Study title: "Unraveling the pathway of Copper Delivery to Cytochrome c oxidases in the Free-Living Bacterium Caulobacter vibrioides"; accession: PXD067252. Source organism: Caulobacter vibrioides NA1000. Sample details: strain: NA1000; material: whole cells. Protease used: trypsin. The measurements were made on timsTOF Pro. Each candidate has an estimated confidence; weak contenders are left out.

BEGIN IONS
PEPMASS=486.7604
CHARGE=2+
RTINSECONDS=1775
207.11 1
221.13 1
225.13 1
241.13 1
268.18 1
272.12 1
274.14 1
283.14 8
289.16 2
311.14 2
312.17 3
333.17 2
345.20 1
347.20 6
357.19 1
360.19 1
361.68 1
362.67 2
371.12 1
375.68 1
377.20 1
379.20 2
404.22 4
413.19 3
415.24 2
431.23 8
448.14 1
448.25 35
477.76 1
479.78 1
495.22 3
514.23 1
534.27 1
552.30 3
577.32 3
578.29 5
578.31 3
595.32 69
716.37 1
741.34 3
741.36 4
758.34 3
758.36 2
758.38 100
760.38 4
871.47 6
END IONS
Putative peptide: TLYFTTAR, probability 99%
Modified residues: none | Intensity explained: 77% | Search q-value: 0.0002 | Taxon: Caulobacter vibrioides
Peak identities:
- y3, 347.20
- y4, 448.25
- y5, 595.32
- y6, 758.38
- y7, 871.47
- y4-NH3, 431.23
- y5-NH3, 578.29
- y5-H2O^2, 289.16
- y6-NH3, 741.36
- b3-H2O, 360.19
- precursor-H2O^2, 477.76
- int(TTA), 274.14